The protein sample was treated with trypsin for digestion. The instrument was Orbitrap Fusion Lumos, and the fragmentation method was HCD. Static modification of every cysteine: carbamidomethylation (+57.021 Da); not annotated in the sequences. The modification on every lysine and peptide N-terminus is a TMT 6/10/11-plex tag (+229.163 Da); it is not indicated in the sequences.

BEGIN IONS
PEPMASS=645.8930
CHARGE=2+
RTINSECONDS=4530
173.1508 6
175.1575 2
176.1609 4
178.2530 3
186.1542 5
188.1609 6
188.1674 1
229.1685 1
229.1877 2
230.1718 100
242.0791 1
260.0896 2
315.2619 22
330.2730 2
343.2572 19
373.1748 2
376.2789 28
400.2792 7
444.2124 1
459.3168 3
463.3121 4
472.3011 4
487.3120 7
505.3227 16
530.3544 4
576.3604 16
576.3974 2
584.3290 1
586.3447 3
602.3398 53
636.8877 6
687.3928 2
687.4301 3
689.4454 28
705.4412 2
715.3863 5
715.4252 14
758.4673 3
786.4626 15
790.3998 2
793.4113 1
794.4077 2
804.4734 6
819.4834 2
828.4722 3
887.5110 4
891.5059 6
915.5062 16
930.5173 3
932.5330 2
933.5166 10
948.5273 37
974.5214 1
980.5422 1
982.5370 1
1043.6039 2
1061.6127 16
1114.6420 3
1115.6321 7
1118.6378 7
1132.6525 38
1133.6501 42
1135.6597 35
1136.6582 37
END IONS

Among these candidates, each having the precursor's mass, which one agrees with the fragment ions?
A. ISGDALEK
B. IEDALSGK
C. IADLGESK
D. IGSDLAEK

IGSDLAEK (D).

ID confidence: confident
Explained peaks: y1 = 376.2789, y2 = 505.3227, y3 = 576.3604, y4 = 689.4454, y5 = 804.4734, y6 = 891.5059, y7 = 948.5273, b1 = 343.2572, b2 = 400.2792, b3 = 487.3120, b4 = 602.3398, b5 = 715.4252, b6 = 786.4626, b7 = 915.5062, y7-H2O = 930.5173, b4-H2O = 584.3290, a1 = 315.2619, a3 = 459.3168, a5 = 687.4301, a6 = 758.4673, a7 = 887.5110, precursor-H2O²⁺ = 636.8877, int. GSD-H2O = 242.0791, int. GSD = 260.0896, int. GSDL = 373.1748, tag ion = 230.1718